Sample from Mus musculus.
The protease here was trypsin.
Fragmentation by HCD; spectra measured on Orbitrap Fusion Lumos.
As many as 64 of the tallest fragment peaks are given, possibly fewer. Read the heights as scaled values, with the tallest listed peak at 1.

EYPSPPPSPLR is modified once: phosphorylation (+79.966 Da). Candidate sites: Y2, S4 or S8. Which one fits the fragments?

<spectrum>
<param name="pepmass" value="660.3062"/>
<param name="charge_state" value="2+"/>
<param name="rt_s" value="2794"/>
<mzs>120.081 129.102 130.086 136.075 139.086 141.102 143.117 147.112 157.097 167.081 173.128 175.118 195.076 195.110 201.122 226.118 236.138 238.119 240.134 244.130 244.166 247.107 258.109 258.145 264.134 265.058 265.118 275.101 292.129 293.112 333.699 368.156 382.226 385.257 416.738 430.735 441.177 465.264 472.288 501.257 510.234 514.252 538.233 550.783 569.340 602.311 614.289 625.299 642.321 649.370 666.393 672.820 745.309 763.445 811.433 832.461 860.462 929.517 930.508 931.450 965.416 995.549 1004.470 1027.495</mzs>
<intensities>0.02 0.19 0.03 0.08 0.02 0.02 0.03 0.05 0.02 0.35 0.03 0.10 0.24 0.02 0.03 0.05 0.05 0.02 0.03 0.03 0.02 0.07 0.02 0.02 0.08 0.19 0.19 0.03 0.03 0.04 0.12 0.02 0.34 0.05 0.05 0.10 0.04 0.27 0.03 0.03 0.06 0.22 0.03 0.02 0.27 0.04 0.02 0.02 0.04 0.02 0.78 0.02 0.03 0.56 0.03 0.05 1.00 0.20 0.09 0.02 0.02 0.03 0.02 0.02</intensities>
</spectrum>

Site: S4. Peptide: EYPS[Phospho]PPPSPLR. It is S4, and not Y2, that fits b2 at 293.112, y9(2+) at 514.252 and y9 at 1027.495. What is seen for y7(2+) at 382.226, y6 at 666.393 and y7 at 763.445 fits S4 and does not fit S8.

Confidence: very high
Peak assignments: y6 at 666.393, y7 at 763.445, y7(2+) at 382.226, y5 at 569.340, y9-H3PO4(2+) at 465.264, y9(2+) at 514.252, y9-H3PO4 at 929.517, int PS[Phospho] at 265.058, a2 at 265.118, y6(2+) at 333.699, y1 at 175.118, imm. Y at 136.075, y8-H3PO4 at 832.461, y3 at 385.257, y8-H3PO4(2+) at 416.738, b2 at 293.112, y4 at 472.288, b2-H2O at 275.101, y6-NH3 at 649.370, y9 at 1027.495, int PP at 195.110